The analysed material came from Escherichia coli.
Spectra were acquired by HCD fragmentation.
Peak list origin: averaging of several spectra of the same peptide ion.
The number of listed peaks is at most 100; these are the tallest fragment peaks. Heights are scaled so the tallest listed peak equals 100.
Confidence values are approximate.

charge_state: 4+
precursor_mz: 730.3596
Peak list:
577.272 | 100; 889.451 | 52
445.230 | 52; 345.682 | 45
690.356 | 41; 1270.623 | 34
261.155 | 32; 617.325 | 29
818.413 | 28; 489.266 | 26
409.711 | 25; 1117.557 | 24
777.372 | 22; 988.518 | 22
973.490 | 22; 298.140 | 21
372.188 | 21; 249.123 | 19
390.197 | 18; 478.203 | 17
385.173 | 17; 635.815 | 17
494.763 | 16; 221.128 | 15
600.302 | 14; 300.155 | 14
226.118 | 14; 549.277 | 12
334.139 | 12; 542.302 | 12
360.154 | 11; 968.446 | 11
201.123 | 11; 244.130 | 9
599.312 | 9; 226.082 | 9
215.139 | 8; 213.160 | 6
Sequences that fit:
* HGGPEVLQAVEFTPADPAENEIQVENK (0.99)
PTMs: none
Molecular formula: C127H196N34O45
Theoretical neutral mass: 2917.4094 Da
Explained intensity: 90%
Bonds covered: 14 of 26
Explained peaks: 213.160 is internal-VL | 221.128 is internal-FT-CO | 244.130 is y2-NH3 | 249.123 is internal-FT | 261.155 is y2 | 298.140 is internal-PAE | 300.155 is internal-AVE | 345.682 is b7 2+ | 372.188 is y3-H2O | 385.173 is internal-TPAD | 390.197 is y3 | 409.711 is b8 2+ | 445.230 is b9 2+ | 478.203 is b5 | 489.266 is y4 | 494.763 is b10 2+ | 549.277 is a6 | 577.272 is b6 | 599.312 is y5-H2O | 600.302 is y5-NH3 | 617.325 is y5 | 635.815 is y11 2+ | 690.356 is b7 | 777.372 is y14 2+ | 818.413 is b8 | 889.451 is b9 | 973.490 is y8 | 988.518 is b10 | 1117.557 is b11 | 1270.623 is y11